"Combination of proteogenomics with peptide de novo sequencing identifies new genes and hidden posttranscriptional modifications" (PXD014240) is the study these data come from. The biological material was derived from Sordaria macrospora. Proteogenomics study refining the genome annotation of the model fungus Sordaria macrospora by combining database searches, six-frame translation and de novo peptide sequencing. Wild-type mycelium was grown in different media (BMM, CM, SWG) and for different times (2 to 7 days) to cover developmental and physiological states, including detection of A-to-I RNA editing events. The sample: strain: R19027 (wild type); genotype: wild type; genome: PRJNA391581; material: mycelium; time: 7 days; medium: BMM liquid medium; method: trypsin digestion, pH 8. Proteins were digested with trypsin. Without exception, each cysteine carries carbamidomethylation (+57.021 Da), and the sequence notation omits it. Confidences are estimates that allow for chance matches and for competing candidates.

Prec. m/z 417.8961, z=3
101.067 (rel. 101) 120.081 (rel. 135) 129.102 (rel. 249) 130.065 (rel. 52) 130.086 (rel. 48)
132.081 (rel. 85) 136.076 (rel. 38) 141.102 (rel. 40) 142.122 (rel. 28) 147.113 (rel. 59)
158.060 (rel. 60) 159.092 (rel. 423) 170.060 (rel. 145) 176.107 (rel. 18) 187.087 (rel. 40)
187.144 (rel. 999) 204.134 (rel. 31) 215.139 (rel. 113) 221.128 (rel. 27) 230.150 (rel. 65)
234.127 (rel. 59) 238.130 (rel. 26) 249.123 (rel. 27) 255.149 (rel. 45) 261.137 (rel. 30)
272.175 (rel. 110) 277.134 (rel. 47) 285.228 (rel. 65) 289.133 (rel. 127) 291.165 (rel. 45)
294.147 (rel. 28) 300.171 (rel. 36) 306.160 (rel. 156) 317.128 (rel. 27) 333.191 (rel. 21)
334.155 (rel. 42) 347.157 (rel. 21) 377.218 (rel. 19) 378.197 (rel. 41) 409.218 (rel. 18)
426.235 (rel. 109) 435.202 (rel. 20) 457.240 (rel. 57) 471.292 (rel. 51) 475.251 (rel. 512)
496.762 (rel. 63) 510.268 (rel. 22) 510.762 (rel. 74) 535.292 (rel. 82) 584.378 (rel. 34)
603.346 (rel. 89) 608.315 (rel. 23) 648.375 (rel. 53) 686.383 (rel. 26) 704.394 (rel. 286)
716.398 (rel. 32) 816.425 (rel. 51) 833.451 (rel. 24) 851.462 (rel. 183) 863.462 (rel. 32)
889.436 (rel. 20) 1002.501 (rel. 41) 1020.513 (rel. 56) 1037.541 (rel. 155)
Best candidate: TLWFTKPSSGK [0.99]
Mods: none | Elemental formula: C59H90N14O16 | Bonds covered: 9 of 10 | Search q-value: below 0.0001 | Species: Sordaria macrospora | Measured neutral mass: 1250.666 Da | Peptide ends: one end was not made by the enzyme | Order not fixed by the main ion series: T1-L2
Peak annotations: {"y1": 147.11, "y2": 204.13, "y3": 291.17, "y4": 378.20, "y5": 475.25, "y5^2": 238.13, "y6": 603.35, "y7": 704.39, "y8": 851.46, "y8^2": 426.24, "y9": 1037.54, "b2": 215.14, "y1-H2O": 129.10, "y1-NH3": 130.09, "y5-H2O": 457.24, "y7-H2O": 686.38, "y8-H2O": 833.45, "y9-NH3": 1020.51, "y9-H2O^2": 510.27, "y9-NH3^2": 510.76, "a2": 187.14, "int FT-CO": 221.13, "int TK": 230.15, "int FT": 249.12, "int LW-CO": 272.18, "int LW": 300.17, "int WF-CO": 306.16, "int WF": 334.16, "int FTK": 377.22, "int WFT": 435.20, "immonium F": 120.08, "immonium W": 159.09}